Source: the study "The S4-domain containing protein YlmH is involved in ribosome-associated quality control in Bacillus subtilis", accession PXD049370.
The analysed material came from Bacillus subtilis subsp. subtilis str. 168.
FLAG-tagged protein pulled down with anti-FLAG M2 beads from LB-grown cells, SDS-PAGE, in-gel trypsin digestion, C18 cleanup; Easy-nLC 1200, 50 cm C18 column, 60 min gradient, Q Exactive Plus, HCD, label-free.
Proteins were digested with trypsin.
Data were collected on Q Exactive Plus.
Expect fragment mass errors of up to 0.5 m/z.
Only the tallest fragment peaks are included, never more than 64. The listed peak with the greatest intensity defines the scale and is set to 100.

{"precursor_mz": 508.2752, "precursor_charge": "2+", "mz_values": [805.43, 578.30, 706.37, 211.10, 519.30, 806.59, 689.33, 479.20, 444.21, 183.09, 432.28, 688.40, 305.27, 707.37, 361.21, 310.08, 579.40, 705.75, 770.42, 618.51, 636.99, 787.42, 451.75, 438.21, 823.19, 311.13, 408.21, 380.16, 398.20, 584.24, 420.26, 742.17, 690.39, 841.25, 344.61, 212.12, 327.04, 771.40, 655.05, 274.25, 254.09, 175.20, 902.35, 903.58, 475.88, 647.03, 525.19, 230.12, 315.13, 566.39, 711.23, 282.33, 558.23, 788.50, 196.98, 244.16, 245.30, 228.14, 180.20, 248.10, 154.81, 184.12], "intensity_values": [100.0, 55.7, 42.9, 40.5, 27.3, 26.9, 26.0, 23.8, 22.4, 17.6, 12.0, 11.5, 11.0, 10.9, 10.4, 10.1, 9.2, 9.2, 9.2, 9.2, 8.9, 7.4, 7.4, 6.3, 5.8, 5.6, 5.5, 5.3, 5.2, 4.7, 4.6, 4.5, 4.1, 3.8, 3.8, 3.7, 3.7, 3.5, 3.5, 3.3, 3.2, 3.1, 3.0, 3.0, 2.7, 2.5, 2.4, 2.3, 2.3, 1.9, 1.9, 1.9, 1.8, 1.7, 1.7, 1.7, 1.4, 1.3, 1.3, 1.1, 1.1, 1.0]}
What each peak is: none
Proposed peptides: not identified